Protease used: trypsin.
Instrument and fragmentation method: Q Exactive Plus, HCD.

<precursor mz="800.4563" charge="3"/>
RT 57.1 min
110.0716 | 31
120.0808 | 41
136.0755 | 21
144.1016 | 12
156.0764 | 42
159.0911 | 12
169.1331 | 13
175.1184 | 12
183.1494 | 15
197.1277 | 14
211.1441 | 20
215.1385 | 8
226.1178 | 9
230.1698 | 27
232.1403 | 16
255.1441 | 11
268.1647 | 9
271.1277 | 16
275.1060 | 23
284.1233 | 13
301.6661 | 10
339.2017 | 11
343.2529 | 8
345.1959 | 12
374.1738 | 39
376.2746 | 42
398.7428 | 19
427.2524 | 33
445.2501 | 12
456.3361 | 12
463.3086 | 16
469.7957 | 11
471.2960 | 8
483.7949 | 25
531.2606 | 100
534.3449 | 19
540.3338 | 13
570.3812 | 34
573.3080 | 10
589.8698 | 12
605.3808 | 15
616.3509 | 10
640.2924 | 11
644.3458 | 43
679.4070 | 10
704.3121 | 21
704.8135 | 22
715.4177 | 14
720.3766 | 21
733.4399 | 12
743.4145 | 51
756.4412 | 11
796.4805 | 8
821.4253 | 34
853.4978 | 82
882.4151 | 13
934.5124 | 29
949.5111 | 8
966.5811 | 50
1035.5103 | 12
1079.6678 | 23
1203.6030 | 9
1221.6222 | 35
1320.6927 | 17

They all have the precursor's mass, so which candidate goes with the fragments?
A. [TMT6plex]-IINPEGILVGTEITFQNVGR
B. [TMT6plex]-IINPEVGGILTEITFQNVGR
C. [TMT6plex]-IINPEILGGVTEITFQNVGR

A; [TMT6plex]-IINPEGILVGTEITFQNVGR. Looking at matched b and y ions, we get 16 for A, 11 for B and 13 for C.

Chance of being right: 99%
Interpreted peaks:
b6	853.4978
b7	966.5811
immonium F	120.0808
y11	1221.6222
y7	821.4253
b3	570.3812
y8	934.5124
whole tag	230.1698
b8	1079.6678
y6	720.3766
y12	1320.6927
y2	232.1403
internal PEG	284.1233
y4	445.2501
y1	175.1184
b2	456.3361
y5	573.3080
y11-H2O	1203.6030
b1	343.2529
b5	796.4805